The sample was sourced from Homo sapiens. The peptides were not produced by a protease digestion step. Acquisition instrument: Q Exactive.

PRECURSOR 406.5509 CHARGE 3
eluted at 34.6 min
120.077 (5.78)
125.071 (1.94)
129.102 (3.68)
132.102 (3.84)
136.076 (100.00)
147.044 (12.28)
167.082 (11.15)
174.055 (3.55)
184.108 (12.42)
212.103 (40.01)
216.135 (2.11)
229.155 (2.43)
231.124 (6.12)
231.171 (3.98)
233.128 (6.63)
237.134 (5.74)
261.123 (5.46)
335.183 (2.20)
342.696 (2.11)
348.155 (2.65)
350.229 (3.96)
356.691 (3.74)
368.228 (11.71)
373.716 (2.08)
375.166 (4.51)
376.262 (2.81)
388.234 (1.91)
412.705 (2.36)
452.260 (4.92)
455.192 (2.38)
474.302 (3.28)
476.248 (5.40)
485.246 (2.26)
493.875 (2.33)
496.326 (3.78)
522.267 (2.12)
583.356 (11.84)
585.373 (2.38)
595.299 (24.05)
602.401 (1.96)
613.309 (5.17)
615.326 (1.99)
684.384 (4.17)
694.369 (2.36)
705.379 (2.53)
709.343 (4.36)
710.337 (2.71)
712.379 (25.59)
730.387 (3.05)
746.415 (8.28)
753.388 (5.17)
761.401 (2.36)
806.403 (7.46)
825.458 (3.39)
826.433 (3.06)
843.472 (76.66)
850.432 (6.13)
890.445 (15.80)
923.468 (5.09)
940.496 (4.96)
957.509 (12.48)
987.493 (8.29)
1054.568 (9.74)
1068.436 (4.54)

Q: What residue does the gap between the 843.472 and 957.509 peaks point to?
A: Between the peaks lies a gap of 114.037, matching asparagine (N), for which the residue mass is 114.043.

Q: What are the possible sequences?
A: YPNPYSKHVL
Certainty: high, 99%

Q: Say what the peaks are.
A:
m/z 136.076: imm. Y
m/z 843.472: y7
m/z 212.103: int PN
m/z 712.379: int PYSKHV
m/z 957.509: y8
m/z 184.108: int PN-CO
m/z 583.356: y5
m/z 368.228: y3
m/z 1054.568: y9
m/z 746.415: y6
m/z 233.128: a2
m/z 237.134: int HV
m/z 261.123: b2
m/z 476.248: int PYSK
m/z 613.309: int PYSKH
m/z 940.496: y8-NH3
m/z 452.260: int SKHV
m/z 375.166: b3
m/z 231.171: y2
m/z 132.102: y1
m/z 496.326: y4
m/z 825.458: y7-H2O
m/z 348.155: int PYS
m/z 455.192: b4-NH3
m/z 216.135: int SK
m/z 373.716: y6++

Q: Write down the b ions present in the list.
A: b2 and b3.

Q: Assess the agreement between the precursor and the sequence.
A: Calculation gives m/z 406.5486, hence an error of +5.6 ppm.

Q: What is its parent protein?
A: PRELI domain-containing protein 1, mitochondrial (PRELID1, Q9Y255), residues 26 to 35.